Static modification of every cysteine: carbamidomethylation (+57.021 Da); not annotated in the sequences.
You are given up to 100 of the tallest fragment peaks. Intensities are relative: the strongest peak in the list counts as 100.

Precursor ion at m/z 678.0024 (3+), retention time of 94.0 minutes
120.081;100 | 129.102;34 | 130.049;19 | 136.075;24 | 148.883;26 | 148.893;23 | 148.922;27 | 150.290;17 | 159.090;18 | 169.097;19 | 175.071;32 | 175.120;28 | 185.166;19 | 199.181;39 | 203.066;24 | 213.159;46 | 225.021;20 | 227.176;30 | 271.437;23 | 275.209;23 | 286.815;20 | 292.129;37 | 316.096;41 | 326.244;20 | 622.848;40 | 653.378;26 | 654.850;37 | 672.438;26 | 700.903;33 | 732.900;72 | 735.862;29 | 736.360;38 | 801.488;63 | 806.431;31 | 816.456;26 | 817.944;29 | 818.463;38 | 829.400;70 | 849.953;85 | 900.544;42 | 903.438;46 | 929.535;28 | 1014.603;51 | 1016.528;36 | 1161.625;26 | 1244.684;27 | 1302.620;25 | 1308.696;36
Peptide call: DSMSFGVFM[+15.9949]NVENGLLKK [99%]
Chemical formula: C89H142N22O28S2 | Calculated mass: 2030.9805 Da | Explained intensity: 53% | Backbone bonds with an ion: 11 of 17 | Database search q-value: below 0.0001 | From protein: Rhoptry neck protein 2 (RON2, B6KV60) | Protein positions: 645-662 | Organism: Toxoplasma gondii | Neutral mass: 2030.985 Da | Residues the ladder does not order: D1-S2, G6-V7, N13-L16
Annotated peaks:
275.209  y2
672.438  y6
801.488  y7
900.544  y8
1014.603  y9
1161.625  y10
1308.696  y11
654.850  y11²⁺
732.900  y13²⁺
806.431  y14²⁺
849.953  y15²⁺
203.066  b2
129.102  y1-H2O
700.903  y13-CH4SO²⁺
817.944  y15-CH4SO²⁺
316.096  b3-H2O
175.071  a2
199.181  internal LL-CO
227.176  internal LL
292.129  internal SFG
120.081  Imm-F

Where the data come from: Derived from Toxoplasma gondii ME49. Conditions of this sample: strain: ME49; extract: in-gel tryptic digest. Enzymatic digestion was performed using trypsin. Acquired on Orbitrap Eclipse.